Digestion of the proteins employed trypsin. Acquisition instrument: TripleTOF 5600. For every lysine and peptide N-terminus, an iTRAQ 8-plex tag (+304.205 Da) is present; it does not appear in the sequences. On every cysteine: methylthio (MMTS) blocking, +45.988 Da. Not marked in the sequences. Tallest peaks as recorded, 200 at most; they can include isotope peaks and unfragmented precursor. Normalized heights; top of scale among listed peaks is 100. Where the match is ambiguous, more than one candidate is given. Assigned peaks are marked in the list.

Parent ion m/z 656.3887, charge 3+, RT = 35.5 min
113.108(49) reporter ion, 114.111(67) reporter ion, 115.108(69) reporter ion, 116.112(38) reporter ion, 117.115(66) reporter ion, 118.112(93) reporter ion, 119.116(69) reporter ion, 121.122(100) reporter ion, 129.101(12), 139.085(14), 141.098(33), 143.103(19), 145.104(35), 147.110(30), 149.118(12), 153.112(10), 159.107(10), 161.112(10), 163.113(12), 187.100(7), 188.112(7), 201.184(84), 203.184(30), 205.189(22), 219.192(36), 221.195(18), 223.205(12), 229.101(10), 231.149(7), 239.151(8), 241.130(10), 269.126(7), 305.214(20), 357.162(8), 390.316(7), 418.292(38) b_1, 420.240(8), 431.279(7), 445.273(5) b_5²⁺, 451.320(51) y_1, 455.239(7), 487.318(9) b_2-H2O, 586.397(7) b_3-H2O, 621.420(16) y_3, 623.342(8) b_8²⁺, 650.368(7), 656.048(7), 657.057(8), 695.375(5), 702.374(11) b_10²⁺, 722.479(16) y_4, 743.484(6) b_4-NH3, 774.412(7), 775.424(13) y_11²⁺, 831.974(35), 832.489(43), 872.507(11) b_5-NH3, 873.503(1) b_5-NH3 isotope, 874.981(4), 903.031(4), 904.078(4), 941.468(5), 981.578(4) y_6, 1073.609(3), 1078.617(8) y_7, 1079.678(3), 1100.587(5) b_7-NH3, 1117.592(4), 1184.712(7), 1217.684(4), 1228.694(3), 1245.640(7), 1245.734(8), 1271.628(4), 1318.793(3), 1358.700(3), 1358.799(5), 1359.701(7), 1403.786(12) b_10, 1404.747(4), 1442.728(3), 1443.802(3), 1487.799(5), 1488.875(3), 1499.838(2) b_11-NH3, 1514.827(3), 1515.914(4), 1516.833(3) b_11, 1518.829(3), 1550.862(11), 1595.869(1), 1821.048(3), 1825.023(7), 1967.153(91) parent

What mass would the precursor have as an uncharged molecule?
The neutral mass is 1966.144 Da, from (m/z − 1.00728) × 3.

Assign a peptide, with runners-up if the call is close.
ISVREPMQTGIK, probability 99%